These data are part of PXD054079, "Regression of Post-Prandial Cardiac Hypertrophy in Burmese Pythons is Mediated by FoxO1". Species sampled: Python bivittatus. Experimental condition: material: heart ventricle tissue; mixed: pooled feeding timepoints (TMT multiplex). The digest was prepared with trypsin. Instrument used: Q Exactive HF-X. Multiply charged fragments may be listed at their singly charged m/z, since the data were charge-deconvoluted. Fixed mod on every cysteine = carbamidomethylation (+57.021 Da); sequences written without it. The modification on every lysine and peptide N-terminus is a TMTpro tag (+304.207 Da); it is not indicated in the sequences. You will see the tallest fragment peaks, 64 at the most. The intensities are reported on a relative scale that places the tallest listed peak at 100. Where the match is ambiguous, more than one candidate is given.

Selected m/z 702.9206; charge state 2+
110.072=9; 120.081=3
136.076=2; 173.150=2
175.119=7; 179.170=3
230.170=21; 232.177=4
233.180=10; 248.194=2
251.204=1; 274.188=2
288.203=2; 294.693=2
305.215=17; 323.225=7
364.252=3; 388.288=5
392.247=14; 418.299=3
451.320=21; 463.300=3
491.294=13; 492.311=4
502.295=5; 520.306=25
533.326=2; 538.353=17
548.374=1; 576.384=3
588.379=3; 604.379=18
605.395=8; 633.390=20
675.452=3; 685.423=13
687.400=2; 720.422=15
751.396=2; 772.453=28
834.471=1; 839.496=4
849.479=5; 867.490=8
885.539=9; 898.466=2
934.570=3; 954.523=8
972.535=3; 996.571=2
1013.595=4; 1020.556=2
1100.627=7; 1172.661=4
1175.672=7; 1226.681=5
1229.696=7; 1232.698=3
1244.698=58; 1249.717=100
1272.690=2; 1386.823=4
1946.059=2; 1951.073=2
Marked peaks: 772.45 y4; 520.31 b2; 451.32 y1; 633.39 b3; 538.35 y2; 305.22 tag ion; 720.42 b4; 392.25 b1; 685.42 y3; 885.54 y5; 867.49 b5; 605.40 a3; 954.52 b6; 849.48 b5-H2O; 502.30 b2-H2O; 1013.60 y6; 839.50 a5; 492.31 a2; 120.08 imm(F); 364.25 a1; 996.57 y6-NH3
Candidate: SQISFSK - 99%
Modifications: only the fixed ones; Molecular formula: C51[13C]14H107N11[15N]4O18; Intensity explained: 40%; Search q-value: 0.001; Species: Python bivittatus; Stretches of unproven order: none